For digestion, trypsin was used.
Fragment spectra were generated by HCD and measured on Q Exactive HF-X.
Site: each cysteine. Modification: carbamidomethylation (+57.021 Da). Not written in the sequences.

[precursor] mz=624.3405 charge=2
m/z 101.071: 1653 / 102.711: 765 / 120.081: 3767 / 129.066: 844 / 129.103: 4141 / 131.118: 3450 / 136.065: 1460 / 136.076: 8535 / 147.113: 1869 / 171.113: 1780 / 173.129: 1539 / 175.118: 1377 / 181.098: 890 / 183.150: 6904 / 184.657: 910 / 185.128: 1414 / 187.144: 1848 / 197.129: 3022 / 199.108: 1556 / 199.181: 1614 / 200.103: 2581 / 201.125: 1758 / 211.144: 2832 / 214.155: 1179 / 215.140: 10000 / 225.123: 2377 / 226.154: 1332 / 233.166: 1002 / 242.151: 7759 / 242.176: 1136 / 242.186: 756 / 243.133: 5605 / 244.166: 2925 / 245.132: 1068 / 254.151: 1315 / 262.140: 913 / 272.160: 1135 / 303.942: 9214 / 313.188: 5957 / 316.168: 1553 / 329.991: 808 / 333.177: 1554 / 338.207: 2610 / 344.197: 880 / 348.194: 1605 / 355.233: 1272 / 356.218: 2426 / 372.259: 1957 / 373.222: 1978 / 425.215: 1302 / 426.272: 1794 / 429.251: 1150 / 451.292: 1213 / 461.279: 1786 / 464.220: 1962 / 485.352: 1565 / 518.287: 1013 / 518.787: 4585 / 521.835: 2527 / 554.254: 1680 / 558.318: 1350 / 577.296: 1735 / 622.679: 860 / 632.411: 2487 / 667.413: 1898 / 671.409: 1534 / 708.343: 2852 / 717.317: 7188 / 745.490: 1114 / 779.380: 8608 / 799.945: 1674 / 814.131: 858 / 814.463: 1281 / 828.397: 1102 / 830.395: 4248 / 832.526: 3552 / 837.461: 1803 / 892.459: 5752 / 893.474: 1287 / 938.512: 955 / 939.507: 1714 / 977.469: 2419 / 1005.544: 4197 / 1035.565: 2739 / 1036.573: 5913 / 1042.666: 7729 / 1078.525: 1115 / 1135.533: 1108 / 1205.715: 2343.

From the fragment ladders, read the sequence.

Precursor at m/z 624.3405 and 2+, hence neutral mass 1246.666 Da.

y series, C-terminal end first, starting from the mass of water plus a proton (19.018):
y1 147.113: +128.095 = K
y2 262.140: +115.027 = D
y3 333.177: +71.037 = A
y4 464.220: +131.043 = M
y5 577.296: +113.076 = L/I
y6 708.343: +131.047 = M
y7 779.380: +71.037 = A
y8 892.459: +113.079 = L/I
y9 1005.544: +113.085 = L/I
What remains between the final y ion and the whole peptide (MH+)? 242.13 = a gap that may be E + L/I, or K + N (this step gives no order)

Reading the b ions from the N-terminus, with a proton (1.007) as the start:
b2 243.133: +242.126 = a gap that may be E + L/I, or K + N (this step gives no order)
b3 356.218: +113.085 = L/I

Result: [242.126 Da]LLAMLMADK, incomplete where a mass is shown. Read L as L or I.

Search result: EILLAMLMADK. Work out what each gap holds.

242.126: EI, 242.127 by calculation
The whole peptide comes to 1246.667 Da, against 1246.666 measured.

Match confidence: 99%
Peak identities:
| m/z | ion |
|---|---|
| 129.103 | y1-H2O |
| 147.113 | y1 |
| 215.140 | a2 |
| 225.123 | b2-H2O |
| 243.133 | b2 |
| 262.140 | y2 |
| 316.168 | LAM internal |
| 333.177 | y3 |
| 338.207 | b3-H2O |
| 356.218 | b3 |
| 429.251 | LLAM internal |
| 451.292 | b4-H2O |
| 464.220 | y4 |
| 577.296 | y5 |
| 708.343 | y6 |
| 779.380 | y7 |
| 892.459 | y8 |
| 1005.544 | y9 |
Further peaks fit a co-eluting peptide: LQIAQLYPISIFIKPK/3 at m/z 624.72, with b2 242.151, y2 244.166, b3 355.233, y3 372.259, b4 426.272, y5 632.411, b6 667.413, y7 832.526, y9 1042.666